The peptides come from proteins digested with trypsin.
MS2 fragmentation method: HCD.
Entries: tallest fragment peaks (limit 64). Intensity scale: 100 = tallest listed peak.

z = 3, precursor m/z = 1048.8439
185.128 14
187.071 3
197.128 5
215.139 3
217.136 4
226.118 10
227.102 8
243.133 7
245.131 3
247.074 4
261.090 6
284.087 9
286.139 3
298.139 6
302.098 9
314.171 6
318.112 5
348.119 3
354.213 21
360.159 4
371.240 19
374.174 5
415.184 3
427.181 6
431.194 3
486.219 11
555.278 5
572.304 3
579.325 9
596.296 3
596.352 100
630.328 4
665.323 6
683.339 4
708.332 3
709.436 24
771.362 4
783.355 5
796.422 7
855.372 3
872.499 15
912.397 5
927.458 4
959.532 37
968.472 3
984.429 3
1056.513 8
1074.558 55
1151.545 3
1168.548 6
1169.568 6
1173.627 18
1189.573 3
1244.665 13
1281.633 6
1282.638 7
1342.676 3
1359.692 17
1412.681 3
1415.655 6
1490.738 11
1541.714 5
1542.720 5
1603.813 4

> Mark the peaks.
- 371.240: y3
- 596.352: y5
- 709.436: y6
- 872.499: y7
- 959.532: y8
- 1074.558: y9
- 1173.627: y10
- 1244.665: y11
- 1359.692: y12
- 1490.738: y13
- 1603.813: y14
- 185.128: b2
- 314.171: b3
- 486.219: b5
- 783.355: b8
- 912.397: b9
- 1168.548: b11
- 1281.633: b12
- 1412.681: b13
- 1541.714: b14
- 771.362: b14²⁺
- 354.213: y3-NH3
- 579.325: y5-NH3
- 1342.676: y12-NH3
- 187.071: int(EG)
- 197.128: int(PV)
- 215.139: int(LE-CO)
- 217.136: int(IM-CO)
- 226.118: int(PQ)
- 227.102: int(PE)
- 243.133: int(LE)
- 245.131: int(IM)
- 247.074: int(MD)
- 261.090: int(ME)
- 284.087: int(EGD-H2O)
- 286.139: int(DAV)
- 298.139: int(PEA)
- 302.098: int(EGD)
- 318.112: int(MDA)
- 360.159: int(LMD)
- 374.174: int(IME)
- 415.184: int(LEGD)
- 427.181: int(PEAE)
- 431.194: int(LMDA)
- 555.278: int(PEAEK)
- 683.339: int(PEAEKQ)
- 1282.638: b12 M+1
- 1542.720: b14 M+1

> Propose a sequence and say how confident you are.
  ALEGDPEAEKQIMELMDAVDSYIPQPVR - 0.99

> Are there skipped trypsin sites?
n = 1; after K10.

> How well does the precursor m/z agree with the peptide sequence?
The mass error is -1.8 ppm, as the calculated m/z is 1048.8458.